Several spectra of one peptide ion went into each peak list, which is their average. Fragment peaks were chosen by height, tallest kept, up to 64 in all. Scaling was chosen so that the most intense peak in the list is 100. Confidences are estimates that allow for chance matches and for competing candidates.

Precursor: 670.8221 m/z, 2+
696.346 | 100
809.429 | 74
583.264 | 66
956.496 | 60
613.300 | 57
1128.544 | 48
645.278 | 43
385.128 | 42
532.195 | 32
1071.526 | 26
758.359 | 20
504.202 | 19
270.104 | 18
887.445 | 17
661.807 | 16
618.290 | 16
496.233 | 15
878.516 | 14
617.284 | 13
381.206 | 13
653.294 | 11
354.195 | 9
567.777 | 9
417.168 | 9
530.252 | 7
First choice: DPGDFLLSDFSK
Match probability: 0.99
PTMs: none | Theoretical neutral mass: 1339.6296 Da
Fragment ions: y3 381.206, y4 496.233, y5 583.264, y6 696.346, y7 809.429, y8 956.496, y9 1071.526, y10 1128.544, y11++ 613.300, b3 270.104, b4 385.128, b5 532.195, b6 645.278, b7 758.359, a5 504.202, a6 617.284, prec-H2O++ 661.807, internal-PGDF 417.168, internal-PGDFL 530.252

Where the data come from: Sample origin: Zea mays. Peptides were fragmented with CID.